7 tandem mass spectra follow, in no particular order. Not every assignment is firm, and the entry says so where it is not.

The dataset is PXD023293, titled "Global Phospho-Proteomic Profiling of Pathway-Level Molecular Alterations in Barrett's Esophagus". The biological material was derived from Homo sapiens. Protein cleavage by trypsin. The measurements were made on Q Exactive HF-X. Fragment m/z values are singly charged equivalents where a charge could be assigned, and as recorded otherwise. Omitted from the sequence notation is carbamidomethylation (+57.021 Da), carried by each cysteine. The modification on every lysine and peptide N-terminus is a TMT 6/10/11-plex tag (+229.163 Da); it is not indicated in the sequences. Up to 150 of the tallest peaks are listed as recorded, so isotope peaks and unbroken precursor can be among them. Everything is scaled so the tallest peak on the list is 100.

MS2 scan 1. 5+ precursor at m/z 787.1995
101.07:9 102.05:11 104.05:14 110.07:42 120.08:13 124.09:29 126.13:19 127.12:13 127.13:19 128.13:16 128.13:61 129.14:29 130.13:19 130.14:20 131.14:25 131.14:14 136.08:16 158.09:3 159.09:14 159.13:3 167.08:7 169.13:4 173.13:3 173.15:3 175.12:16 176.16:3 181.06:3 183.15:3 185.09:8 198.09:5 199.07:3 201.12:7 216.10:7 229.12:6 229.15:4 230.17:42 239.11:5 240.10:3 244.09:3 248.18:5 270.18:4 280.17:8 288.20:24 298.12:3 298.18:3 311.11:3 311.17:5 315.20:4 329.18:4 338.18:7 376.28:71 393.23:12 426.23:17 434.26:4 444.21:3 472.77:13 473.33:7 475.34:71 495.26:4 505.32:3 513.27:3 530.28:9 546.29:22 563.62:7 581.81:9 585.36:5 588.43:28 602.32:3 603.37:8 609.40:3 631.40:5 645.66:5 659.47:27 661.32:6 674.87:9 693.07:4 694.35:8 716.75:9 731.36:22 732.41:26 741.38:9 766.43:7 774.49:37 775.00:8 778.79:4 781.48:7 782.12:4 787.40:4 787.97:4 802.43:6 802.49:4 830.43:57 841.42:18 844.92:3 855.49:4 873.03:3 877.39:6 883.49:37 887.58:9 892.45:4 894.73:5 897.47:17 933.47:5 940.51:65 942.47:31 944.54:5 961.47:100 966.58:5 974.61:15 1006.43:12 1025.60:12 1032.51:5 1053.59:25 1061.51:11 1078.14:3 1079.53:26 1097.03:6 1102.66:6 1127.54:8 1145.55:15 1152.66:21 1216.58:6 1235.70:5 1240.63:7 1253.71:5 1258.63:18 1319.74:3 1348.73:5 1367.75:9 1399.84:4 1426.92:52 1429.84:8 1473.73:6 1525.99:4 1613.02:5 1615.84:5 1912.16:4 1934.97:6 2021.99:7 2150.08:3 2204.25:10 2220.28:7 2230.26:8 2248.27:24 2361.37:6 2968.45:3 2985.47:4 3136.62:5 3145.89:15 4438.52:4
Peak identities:
y1 +R 175.12
y2 +L 288.20
y5 +YNE 694.35
y6 +F 841.42
y7 +T 942.47
y8 +H 1079.53
y9 +H 1216.58
b1 +Y 393.23
b3 +PI 603.37
b4 +E 732.41
b8 1152.66
b9 +T 1253.71
b10 +N 1367.75
b13²⁺ +WDD 892.45
y1-NH3 158.09
y8-H2O 1061.51
b3-H2O 585.36
b5-H2O²⁺ 426.23
b9-H2O 1235.70
int(ITN-H2O) 311.17
int(ITN) 329.18
immonium E 102.05
immonium M 104.05
immonium H 110.07
immonium F 120.08
immonium Y 136.08
immonium W 159.09
whole tag 230.17
reporter ion 126.13
reporter ion 127.12
reporter ion 127.13
reporter ion 128.13
reporter ion 128.13
reporter ion 129.14
reporter ion 130.13
reporter ion 130.14
reporter ion 131.14
reporter ion 131.14
Call: YPIEHGIITNWDDM[+15.9949]EKIWHHTFYNELR
Probability: 0.95
Formula: C176[13C]8H265N43[15N]2O49S
Calculated monoisotopic mass: 3930.9558 Da
Precursor error: +1.4 ppm
Share of listed intensity explained: 34%
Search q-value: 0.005
Observed mass: 3930.961 Da

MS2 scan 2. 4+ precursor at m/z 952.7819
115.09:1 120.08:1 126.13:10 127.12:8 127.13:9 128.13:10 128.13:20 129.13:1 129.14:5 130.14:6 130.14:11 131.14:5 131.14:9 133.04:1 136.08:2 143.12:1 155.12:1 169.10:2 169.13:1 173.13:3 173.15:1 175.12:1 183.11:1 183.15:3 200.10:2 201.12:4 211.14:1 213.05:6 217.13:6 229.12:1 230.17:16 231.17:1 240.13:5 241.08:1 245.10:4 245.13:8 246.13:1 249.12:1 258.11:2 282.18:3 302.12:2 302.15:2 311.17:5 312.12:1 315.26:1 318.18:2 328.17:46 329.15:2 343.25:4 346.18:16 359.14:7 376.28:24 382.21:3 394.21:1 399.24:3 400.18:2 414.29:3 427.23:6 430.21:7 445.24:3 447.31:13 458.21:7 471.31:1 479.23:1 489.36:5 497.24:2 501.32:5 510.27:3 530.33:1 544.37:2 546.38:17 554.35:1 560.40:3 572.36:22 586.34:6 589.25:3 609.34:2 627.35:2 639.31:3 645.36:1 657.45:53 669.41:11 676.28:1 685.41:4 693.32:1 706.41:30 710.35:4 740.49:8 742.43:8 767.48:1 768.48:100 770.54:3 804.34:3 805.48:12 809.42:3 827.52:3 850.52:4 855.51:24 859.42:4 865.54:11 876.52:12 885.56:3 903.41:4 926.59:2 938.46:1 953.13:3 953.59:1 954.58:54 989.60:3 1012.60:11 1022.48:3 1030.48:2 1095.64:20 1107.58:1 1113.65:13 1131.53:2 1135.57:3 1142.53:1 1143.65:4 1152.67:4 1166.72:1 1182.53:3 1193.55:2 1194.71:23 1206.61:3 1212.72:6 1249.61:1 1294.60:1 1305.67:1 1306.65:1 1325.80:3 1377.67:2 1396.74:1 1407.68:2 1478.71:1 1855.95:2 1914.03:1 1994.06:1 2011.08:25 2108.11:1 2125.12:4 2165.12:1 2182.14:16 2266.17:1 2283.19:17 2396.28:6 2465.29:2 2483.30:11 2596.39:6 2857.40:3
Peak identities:
y1 +K 376.28
y2 +L 489.36
y3 +G 546.38
y4 +C 706.41
y5 +V 805.48
y6 +A 876.52
y7 +L 989.60
y8 +Y 1152.67
y10 +ED 1396.74
y12 +CK 1914.03
y13 +P 2011.08
y14 +N 2125.12
y15 +G 2182.14
y16 +T 2283.19
y17 +L 2396.28
y18 +S 2483.30
y19 +L 2596.39
b1 +L 343.25
b2 +A 414.29
b3 +S 501.32
b4 +A 572.36
b5 +P 669.41
b6 +V 768.48
b7 +P 865.54
b8 +F 1012.60
b9 +T 1113.65
b10 +V 1212.72
b11 +L 1325.80
y13-NH3 1994.06
y14-NH3 2108.11
y15-NH3 2165.12
y16-NH3 2266.17
y18-H2O 2465.29
b4-H2O 554.35
b9-H2O 1095.64
b10-H2O 1194.71
a1 315.26
a4 544.37
a6 740.49
int(AP) 169.10
int(TV-CO) 173.13
int(TV-H2O) 183.11
int(TV) 201.12
int(PF-CO) 217.13
int(PF) 245.13
int(FT) 249.12
int(PFT-H2O) 328.17
int(PFT) 346.18
int(VCGL) 430.21
int(VPFT) 445.24
int(PFTVLS) 645.36
int(PCKED) 859.42
int(PCKEDY) 1022.48
immonium F 120.08
immonium C(cam) 133.04
immonium Y 136.08
whole tag 230.17
reporter ion 126.13
reporter ion 127.12
reporter ion 127.13
reporter ion 128.13
reporter ion 128.13
reporter ion 129.13
reporter ion 129.14
reporter ion 130.14
reporter ion 130.14
reporter ion 131.14
reporter ion 131.14
whole tag iso1 231.17
int(PF) iso1 246.13
Call: LASAPVPFTVLSLTGNPCKEDYLAVCGLK
Probability: 0.99
Formula: C164[13C]12H286N37[15N]3O48S2
Calculated monoisotopic mass: 3807.0923 Da
Precursor error: +1.6 ppm
Share of listed intensity explained: 67%
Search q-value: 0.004
Observed mass: 3807.098 Da

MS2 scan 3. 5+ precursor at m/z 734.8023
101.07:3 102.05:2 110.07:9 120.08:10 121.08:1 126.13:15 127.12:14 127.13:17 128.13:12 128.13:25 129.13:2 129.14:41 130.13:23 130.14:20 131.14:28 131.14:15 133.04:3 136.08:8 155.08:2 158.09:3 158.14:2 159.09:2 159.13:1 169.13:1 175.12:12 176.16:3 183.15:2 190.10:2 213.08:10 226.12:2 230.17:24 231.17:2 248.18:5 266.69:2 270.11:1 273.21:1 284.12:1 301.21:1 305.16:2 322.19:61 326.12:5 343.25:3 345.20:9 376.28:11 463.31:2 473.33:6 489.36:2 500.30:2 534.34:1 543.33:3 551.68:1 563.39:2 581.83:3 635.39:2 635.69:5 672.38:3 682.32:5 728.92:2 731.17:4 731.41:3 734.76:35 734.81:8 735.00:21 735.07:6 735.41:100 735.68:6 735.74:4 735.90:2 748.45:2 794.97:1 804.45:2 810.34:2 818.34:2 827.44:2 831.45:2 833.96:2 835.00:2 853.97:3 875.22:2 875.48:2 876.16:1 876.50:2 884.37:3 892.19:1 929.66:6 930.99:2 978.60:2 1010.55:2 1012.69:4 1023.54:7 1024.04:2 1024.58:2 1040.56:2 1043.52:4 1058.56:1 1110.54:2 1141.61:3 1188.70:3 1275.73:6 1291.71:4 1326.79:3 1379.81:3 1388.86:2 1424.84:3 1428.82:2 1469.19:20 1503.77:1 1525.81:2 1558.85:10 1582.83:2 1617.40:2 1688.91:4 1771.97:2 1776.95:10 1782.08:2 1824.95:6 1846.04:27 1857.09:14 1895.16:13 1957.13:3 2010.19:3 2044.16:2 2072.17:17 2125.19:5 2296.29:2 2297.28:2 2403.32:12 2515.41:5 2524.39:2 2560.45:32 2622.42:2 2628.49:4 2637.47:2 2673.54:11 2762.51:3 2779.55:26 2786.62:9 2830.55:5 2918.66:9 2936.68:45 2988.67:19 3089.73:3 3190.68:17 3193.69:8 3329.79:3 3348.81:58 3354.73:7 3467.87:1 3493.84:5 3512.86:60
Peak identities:
y1 +R 175.12
y2 +F 322.19
y6 682.32
y8 +SD 884.37
y10 +II 1110.54
y12 +KD 1582.83
y14 +LE 1824.95
b4 978.60
b9 1846.04
b13 2560.45
b14 +I 2673.54
b15 +I 2786.62
b17 +SD 2988.67
b18 +T 3089.73
b20²⁺ +SG 1617.40
b21 +D 3348.81
y1-NH3 158.09
y2-NH3 305.16
b16-NH3²⁺ 1428.82
parent⁵⁺ 734.81
immonium E 102.05
immonium F 120.08
immonium Y 136.08
whole tag 230.17
reporter ion 126.13
reporter ion 127.12
reporter ion 127.13
reporter ion 128.13
reporter ion 128.13
reporter ion 129.13
reporter ion 129.14
reporter ion 130.13
reporter ion 130.14
reporter ion 131.14
reporter ion 131.14
immonium F iso1 121.08
whole tag iso1 231.17
parent⁵⁺ iso1 735.00
Call: VYKEMYKTDLEKDIISDTSGDFR
Probability: 0.90
Formula: C153[13C]16H269N33[15N]4O50S
Calculated monoisotopic mass: 3668.9783 Da
Precursor error: -0.9 ppm
Share of listed intensity explained: 44%
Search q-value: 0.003
Observed mass: 3668.975 Da

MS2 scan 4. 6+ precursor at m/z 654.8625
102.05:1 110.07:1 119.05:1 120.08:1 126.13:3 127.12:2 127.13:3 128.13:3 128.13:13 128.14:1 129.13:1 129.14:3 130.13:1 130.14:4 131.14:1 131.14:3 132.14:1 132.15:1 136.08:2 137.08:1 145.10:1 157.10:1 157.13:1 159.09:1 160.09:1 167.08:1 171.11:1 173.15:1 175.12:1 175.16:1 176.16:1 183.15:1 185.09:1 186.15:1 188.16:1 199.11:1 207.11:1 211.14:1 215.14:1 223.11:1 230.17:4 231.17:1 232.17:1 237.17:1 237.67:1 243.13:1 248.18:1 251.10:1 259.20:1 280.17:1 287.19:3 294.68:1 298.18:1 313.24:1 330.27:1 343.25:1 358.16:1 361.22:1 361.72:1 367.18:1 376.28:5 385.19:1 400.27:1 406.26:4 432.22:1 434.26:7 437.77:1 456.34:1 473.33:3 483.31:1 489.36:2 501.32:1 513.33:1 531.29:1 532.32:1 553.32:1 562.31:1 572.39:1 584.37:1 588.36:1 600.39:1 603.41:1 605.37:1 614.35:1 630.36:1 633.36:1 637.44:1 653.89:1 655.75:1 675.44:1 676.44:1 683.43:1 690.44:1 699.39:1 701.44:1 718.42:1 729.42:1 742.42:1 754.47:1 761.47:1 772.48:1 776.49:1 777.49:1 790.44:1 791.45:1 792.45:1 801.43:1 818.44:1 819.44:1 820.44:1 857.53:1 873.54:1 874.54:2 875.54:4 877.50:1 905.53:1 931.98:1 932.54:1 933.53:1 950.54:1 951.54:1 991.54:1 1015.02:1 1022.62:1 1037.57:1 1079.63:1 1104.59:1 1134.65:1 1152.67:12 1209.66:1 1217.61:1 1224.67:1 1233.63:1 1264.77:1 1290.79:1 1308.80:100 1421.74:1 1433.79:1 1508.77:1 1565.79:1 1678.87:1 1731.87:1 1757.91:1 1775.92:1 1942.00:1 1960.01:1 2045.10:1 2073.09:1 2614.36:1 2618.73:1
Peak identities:
y1 +K 376.28
y2 +P 473.33
y2²⁺ 237.17
y3 +D 588.36
y3²⁺ 294.68
b1 +G 287.19
b2 +I 400.27
b3 +T 501.32
b4 +V 600.39
b5 +T 701.44
b6 +A 772.48
y4-H2O 699.39
y9-H2O 1224.67
b3-H2O 483.31
b5-H2O 683.43
b6-H2O 754.47
a1 259.20
a4 572.39
immonium E 102.05
immonium Y 136.08
immonium W 159.09
whole tag 230.17
reporter ion 126.13
reporter ion 127.12
reporter ion 127.13
reporter ion 128.13
reporter ion 128.13
reporter ion 128.14
reporter ion 129.13
reporter ion 129.14
reporter ion 130.13
reporter ion 130.14
reporter ion 131.14
reporter ion 131.14
reporter ion iso1 132.14
reporter ion iso1 132.15
immonium Y iso1 137.08
whole tag iso1 231.17
whole tag iso2 232.17
y2²⁺ iso1 237.67
Call: GITVTAYSPLGSPDRPWAKPEDPSLLEDPK
Probability: 0.60
Competing matches: another sequence or form, 0.40
Observed mass: 3923.131 Da

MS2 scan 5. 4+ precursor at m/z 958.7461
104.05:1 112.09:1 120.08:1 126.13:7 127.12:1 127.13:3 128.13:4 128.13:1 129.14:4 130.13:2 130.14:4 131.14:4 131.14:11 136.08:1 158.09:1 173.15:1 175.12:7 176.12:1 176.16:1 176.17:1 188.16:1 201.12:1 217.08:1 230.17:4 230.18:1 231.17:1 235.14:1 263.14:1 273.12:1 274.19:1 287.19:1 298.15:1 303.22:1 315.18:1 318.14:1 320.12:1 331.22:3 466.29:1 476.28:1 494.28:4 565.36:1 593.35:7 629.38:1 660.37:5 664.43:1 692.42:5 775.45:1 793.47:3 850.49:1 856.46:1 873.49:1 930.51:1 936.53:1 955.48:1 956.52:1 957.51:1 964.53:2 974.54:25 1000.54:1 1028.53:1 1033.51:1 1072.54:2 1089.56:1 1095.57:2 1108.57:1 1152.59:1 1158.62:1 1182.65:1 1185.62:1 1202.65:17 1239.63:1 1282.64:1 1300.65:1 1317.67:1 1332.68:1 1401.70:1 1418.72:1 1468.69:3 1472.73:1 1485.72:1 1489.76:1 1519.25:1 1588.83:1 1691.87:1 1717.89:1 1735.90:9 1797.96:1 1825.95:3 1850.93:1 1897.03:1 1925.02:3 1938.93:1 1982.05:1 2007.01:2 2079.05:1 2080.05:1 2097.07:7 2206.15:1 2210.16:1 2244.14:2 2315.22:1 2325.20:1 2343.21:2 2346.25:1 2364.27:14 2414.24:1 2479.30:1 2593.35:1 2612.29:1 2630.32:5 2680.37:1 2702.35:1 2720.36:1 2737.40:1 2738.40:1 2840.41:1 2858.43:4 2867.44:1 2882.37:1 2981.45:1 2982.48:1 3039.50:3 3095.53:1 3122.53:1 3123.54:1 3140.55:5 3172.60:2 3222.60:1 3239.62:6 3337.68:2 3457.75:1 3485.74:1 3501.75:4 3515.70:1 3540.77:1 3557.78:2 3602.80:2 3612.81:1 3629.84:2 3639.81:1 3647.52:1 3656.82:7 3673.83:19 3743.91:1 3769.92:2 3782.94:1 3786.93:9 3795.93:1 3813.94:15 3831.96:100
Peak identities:
y1 +R 175.12
y2 +V 274.19
y4 +TT 476.28
y6 +PS 660.37
y8 +GR 873.49
y9 +T 974.54
y10 +D 1089.56
y11 +L 1202.65
y12 +D 1317.67
y13 +T 1418.72
y14 +A 1489.76
y15 +V 1588.83
y16 +F 1735.90
y17 +D 1850.93
y19 +VG 2007.01
y20 +K 2364.27
y20²⁺ 1182.65
y21 +D 2479.30
y22 +N 2593.35
y23 +S 2680.37
y24 +G 2737.40
y26 +NM 2982.48
y27 +G 3039.50
y28 +T 3140.55
y29 +V 3239.62
y31 +YV 3501.75
b1 +T 331.22
b2 +Y 494.28
b3 +V 593.35
b4 +V 692.42
b5 +T 793.47
b6 +G 850.49
b7 +N 964.53
b8 +M 1095.57
b9 +G 1152.59
b10 +S 1239.63
b12 +ND 1468.69
b13 +K 1825.95
b14 +V 1925.02
b15 +G 1982.05
b16 +D 2097.07
b17 +F 2244.14
b18 +V 2343.21
b19 +A 2414.24
b21 +TD 2630.32
b23 +LD 2858.43
b26 +TGR 3172.60
b29 +PST 3457.75
y1-NH3 158.09
y8-NH3 856.46
y9-H2O 956.52
y10-NH3 1072.54
y11-NH3 1185.62
y12-NH3 1300.65
y13-NH3 1401.70
y14-NH3 1472.73
y16-H2O 1717.89
y20-H2O 2346.25
y24-NH3 2720.36
y28-H2O 3122.53
y29-NH3 3222.60
b5-H2O 775.45
b16-H2O 2079.05
b18-H2O 2325.20
b21-H2O 2612.29
b23-H2O 2840.41
b30-H2O 3540.77
b31-H2O 3639.81
a1 303.22
a2 466.29
a3 565.36
a4 664.43
a7 936.53
a13 1797.96
a14 1897.03
a18 2315.22
parent 3831.96
int(VT) 201.12
int(TD) 217.08
int(YV-CO) 235.14
int(YV) 263.14
int(TGN) 273.12
int(TGR) 315.18
int(GDF) 320.12
int(DKVG) 629.38
immonium M 104.05
immonium R-NH3 112.09
immonium F 120.08
immonium Y 136.08
whole tag 230.17
reporter ion 126.13
reporter ion 127.12
reporter ion 127.13
reporter ion 128.13
reporter ion 128.13
reporter ion 129.14
reporter ion 130.13
reporter ion 130.14
reporter ion 131.14
reporter ion 131.14
y1 iso1 176.12
whole tag iso1 231.17
b16-H2O iso1 2080.05
y24 iso1 2738.40
y28-H2O iso1 3123.54
Call: TYVVTGNMGSNDKVGDFVATDLDTGRPSTTVR
Probability: 0.99
Formula: C158[13C]8H269N43[15N]2O56S
Calculated monoisotopic mass: 3830.9515 Da
Precursor error: +1.0 ppm
Share of listed intensity explained: 81%
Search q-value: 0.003
Observed mass: 3830.955 Da

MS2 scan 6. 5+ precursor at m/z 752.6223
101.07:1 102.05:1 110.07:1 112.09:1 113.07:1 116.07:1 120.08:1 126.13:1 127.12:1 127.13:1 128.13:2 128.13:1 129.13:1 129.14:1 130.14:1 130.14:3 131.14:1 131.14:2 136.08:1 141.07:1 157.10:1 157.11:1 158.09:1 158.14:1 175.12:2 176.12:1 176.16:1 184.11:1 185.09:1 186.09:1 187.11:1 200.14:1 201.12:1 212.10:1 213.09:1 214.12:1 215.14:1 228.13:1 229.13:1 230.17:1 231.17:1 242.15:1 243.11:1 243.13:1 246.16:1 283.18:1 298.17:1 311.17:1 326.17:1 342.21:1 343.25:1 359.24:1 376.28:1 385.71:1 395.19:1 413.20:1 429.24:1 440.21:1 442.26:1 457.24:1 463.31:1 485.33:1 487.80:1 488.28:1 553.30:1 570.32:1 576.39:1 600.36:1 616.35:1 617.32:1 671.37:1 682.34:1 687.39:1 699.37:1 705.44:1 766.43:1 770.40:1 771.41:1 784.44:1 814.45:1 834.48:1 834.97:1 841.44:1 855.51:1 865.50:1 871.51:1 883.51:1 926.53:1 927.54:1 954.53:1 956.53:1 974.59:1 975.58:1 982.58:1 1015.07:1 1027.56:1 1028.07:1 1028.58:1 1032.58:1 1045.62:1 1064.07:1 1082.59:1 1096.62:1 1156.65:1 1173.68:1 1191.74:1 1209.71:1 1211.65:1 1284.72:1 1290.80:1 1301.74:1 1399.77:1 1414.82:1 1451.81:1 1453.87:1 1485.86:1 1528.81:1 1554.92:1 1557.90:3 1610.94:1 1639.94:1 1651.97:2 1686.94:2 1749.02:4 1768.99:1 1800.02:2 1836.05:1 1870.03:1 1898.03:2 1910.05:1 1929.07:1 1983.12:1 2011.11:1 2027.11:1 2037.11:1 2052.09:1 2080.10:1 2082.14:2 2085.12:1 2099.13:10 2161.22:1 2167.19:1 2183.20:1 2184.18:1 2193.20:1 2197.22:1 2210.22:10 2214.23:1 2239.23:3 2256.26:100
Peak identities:
y1 +K 376.28
y2 +S 463.31
y3 +L 576.39
y4 +E 705.44
y5 +E 834.48
y6 +K 1191.74
y7 +V 1290.80
y8 +Y 1453.87
y9 +T 1554.92
y10 +P 1651.97
y11 +P 1749.02
y12 +S 1836.05
y14²⁺ +DI 1032.58
y15 +P 2161.22
b1 +L 343.25
b3 +AA 485.33
b4 +D 600.36
b6 +PS 784.44
b7 +V 883.51
b8 +V 982.58
b9 +N 1096.62
b10 +L 1209.71
b13 +GQG 1451.81
b18 2011.11
b6-H2O 766.43
b7-H2O 865.50
a7 855.51
immonium Q 101.07
immonium E 102.05
immonium F 120.08
immonium Y 136.08
whole tag 230.17
reporter ion 126.13
reporter ion 127.12
reporter ion 127.13
reporter ion 128.13
reporter ion 128.13
reporter ion 129.13
reporter ion 129.14
reporter ion 130.14
reporter ion 130.14
reporter ion 131.14
reporter ion 131.14
whole tag iso1 231.17
Call: LAADPSVVNLGQGFPDISPPTYVKEELSK
Probability: 0.60
Competing matches: another sequence or form, 0.40
Observed mass: 3758.075 Da

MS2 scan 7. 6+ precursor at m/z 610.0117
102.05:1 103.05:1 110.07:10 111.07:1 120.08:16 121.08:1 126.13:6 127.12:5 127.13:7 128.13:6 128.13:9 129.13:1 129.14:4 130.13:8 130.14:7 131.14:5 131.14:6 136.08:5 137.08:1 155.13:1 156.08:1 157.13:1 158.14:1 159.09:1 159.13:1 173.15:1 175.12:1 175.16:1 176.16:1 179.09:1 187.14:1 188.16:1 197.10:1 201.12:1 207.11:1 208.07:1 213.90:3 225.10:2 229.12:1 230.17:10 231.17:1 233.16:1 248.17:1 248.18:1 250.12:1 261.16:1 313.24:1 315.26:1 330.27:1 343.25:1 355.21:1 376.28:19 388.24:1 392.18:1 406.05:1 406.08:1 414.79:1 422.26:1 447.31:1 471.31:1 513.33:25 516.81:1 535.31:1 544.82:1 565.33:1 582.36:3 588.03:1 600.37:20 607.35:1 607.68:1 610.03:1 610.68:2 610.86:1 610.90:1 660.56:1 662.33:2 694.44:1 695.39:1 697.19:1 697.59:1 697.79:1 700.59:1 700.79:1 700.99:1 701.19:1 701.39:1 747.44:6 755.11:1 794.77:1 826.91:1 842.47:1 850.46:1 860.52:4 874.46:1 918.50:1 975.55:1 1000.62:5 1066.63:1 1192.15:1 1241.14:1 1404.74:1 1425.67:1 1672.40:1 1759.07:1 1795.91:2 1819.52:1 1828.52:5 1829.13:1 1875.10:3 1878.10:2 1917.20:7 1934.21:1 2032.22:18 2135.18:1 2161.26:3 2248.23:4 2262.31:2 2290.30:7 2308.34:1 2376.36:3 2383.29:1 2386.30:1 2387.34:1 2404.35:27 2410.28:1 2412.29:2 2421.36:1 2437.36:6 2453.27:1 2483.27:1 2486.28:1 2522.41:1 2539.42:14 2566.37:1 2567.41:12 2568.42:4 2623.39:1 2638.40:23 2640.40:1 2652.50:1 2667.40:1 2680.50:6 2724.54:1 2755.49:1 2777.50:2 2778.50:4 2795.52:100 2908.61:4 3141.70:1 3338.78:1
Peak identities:
y1 +K 376.28
y2 +H 513.33
y3 +S 600.37
y4 +F 747.44
y5 +L 860.52
y6 +D 975.55
y7²⁺ +L 544.82
b1 +I 343.25
b2 +Q 471.31
b3²⁺ +K 414.79
b5 +GD 1000.62
b9 1917.20
b10 +D 2032.22
b11 +E 2161.26
b12 +E 2290.30
b13 +N 2404.35
b14 +Y 2567.41
b15 +L 2680.50
b16 +D 2795.52
b17 +L 2908.61
y3-H2O 582.36
y16-NH3 2638.40
b13-NH3 2387.34
b16-H2O 2777.50
b16-NH3 2778.50
a1 315.26
a12 2262.31
a13 2376.36
a14 2539.42
a15 2652.50
int(SH-CO) 197.10
int(LD-CO) 201.12
int(SH) 225.10
int(LD) 229.12
int(LF-CO) 233.16
int(LF) 261.16
int(YLD) 392.18
immonium E 102.05
immonium H 110.07
immonium F 120.08
immonium Y 136.08
whole tag 230.17
reporter ion 126.13
reporter ion 127.12
reporter ion 127.13
reporter ion 128.13
reporter ion 128.13
reporter ion 129.13
reporter ion 129.14
reporter ion 130.13
reporter ion 130.14
reporter ion 131.14
reporter ion 131.14
immonium H iso1 111.07
immonium F iso1 121.08
immonium Y iso1 137.08
whole tag iso1 231.17
b14 iso1 2568.42
Call: IQKGDSKKDDEENYLDLFSHK
Probability: 0.99
Formula: C149[13C]20H269N34[15N]5O49
Calculated monoisotopic mass: 3654.0279 Da
Precursor error: -0.4 ppm
Share of listed intensity explained: 84%
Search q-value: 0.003
Observed mass: 3654.027 Da